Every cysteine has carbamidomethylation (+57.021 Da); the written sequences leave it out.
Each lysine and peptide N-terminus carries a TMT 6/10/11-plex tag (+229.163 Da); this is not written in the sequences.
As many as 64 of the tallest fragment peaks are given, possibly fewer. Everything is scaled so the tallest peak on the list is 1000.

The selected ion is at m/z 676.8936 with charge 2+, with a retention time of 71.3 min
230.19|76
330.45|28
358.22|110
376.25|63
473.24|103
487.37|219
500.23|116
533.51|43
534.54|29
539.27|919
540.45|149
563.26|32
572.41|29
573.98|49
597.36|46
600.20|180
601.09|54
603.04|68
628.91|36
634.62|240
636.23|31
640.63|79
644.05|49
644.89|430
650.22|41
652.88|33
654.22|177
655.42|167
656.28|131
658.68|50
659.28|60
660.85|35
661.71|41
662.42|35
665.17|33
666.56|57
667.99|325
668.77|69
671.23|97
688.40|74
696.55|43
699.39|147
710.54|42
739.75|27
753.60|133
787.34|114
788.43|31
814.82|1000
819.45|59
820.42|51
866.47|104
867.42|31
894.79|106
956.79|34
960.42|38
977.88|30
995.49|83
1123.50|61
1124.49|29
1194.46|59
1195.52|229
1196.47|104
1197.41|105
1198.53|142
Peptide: QELVDYK [confident]
Precursor mass error: -2.0 ppm
Intensity explained: 38%
Cleavages seen: 6 of 6
Observed mass: 1351.773 Da
Residues the ladder does not order: none
Explained peaks:
376.25 → y1+
539.27 → y2+
654.22 → y3+
753.60 → y4+
866.47 → y5+
995.49 → y6+
358.22 → b1+
487.37 → b2+
600.20 → b3+
699.39 → b4+
636.23 → y3-H2O+
960.42 → b6-NH3+
572.41 → a3+
667.99 → p-H2O++
540.45 → y2+ M+1
601.09 → b3+ M+1
867.42 → y5+ M+1

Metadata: The study's record names Homo sapiens and Mus musculus. The sample: material: hippocampus; tmt channels: Ubqln2 knockout and wild type littermates mixed; method: TMT10-plex SPS-MS3, Orbitrap Fusion; fraction: 3. Protease: trypsin. The spectra were recorded with CID fragmentation. Expect fragment mass errors of up to 0.5 m/z.